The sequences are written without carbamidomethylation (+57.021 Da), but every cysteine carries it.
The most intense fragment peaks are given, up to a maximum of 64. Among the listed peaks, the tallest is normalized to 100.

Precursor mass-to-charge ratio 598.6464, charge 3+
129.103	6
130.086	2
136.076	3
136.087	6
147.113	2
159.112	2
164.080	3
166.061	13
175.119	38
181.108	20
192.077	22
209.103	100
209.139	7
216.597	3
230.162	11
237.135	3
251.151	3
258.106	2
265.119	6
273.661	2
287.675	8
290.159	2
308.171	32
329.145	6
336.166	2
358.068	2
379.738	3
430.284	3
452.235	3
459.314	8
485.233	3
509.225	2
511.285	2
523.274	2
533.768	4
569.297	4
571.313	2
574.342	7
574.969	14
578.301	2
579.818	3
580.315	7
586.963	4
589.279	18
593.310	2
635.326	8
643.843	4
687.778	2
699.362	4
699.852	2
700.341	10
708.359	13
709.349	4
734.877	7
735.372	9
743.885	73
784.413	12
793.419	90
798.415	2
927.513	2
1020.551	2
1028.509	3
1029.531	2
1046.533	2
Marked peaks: 175.119 = y1, 181.108 = a2, 209.103 = b2, 209.139 = internal HV-CO, 230.162 = y3^2+, 237.135 = internal HV, 258.106 = internal EQ, 287.675 = y4^2+, 290.159 = b3-H2O, 308.171 = b3, 329.145 = internal AEQ, 459.314 = y3, 523.274 = y9^2+, 574.342 = y4, 574.969 = y15^3+, 579.818 = y10^2+, 635.326 = y11-NH3^2+, 643.843 = y11^2+, 699.362 = y12-H2O^2+, 699.852 = y12-NH3^2+, 708.359 = y12^2+, 734.877 = y13-H2O^2+, 735.372 = y13-NH3^2+, 743.885 = y13^2+, 784.413 = y14-H2O^2+, 793.419 = y14^2+, 1028.509 = y9-NH3
Proposed sequence: AHVAEQLGGLEDDKRR [confident]
Modified residues: none
Elemental formula: C74H124N26O26
Theoretical neutral mass: 1792.9180 Da
Explained intensity: 75%
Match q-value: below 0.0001
From protein: Cell wall synthesis protein Wag31 (FRAAL2205, Q0RNN2)
Residues: 198-213
Species: Frankia alni
Neutral mass: 1792.917 Da
Stretches of unproven order: G8-D12, K14-R15

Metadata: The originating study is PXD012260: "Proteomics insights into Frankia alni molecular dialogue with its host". The sample was taken from Frankia alni ACN14a. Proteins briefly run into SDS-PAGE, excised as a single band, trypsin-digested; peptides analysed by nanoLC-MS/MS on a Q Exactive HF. Conditions of this sample: strain: ACN14a. Enzyme: trypsin.